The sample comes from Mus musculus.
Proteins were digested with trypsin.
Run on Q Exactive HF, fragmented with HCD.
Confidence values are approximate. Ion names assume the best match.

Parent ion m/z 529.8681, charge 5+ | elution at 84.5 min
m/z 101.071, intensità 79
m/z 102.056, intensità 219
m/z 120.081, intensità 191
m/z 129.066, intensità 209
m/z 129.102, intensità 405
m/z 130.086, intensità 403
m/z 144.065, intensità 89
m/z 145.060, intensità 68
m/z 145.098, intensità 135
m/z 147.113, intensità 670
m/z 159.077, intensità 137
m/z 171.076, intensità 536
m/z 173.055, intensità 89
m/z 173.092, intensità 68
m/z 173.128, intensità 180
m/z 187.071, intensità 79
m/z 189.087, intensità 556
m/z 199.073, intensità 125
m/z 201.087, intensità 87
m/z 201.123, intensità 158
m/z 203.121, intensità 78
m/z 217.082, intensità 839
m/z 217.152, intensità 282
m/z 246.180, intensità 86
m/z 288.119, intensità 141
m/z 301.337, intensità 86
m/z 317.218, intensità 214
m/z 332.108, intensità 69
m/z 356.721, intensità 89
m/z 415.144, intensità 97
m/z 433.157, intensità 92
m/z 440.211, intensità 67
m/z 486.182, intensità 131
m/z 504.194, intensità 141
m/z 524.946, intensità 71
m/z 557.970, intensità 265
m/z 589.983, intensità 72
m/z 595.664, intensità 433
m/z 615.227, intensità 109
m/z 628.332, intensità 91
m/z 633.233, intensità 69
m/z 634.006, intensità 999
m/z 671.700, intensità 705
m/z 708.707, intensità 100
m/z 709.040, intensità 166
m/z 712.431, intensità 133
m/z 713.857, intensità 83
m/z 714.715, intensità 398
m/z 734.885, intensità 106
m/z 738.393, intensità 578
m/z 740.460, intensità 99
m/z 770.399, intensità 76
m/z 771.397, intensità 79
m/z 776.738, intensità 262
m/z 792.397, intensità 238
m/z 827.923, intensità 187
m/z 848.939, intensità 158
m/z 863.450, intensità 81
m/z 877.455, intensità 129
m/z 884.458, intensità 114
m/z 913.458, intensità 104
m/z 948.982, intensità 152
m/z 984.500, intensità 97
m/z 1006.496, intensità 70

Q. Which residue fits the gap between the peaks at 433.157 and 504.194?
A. A gap of 71.037 fits alanine (A), residue mass 71.037.

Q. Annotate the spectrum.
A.
  147.113 y1
  246.180 y2
  317.218 y3
  524.946 y14+++
  557.970 y15+++
  595.664 y16+++
  634.006 y17+++
  671.700 y18+++
  714.715 y19+++
  738.393 y20+++
  776.738 y21+++
  217.082 b2
  433.157 b4
  504.194 b5
  633.233 b6
  129.102 y1-H2O
  130.086 y1-NH3
  734.885 y13-NH3++
  199.073 b2-H2O
  415.144 b4-H2O
  486.182 b5-H2O
  615.227 b6-H2O
  827.923 b15-H2O++
  189.087 a2
  101.071 GA-CO internal
  129.066 GA internal
  159.077 DA-CO internal
  173.092 AE-CO internal
  173.128 LS-CO internal
  187.071 DA internal
  201.087 AE internal
  201.123 LS internal
  288.119 TDA internal
  332.108 DTD internal
  102.056 imm E
  120.081 imm F

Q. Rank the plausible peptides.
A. TDTDAELDLVSRLSREHGAFDAVK
P(correct): 0.99
Runners-up: n/a

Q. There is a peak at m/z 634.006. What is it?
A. The peak at m/z 634.006 is assigned to y17+++, which represents the last 17 residues (DLVSRLSREHGAFDAVK), charge 3+.

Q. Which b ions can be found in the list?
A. b2, b4, b5 and b6.

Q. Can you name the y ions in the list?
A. y1, y2, y3, y14, y15, y16, y17, y18, y19, y20 and y21.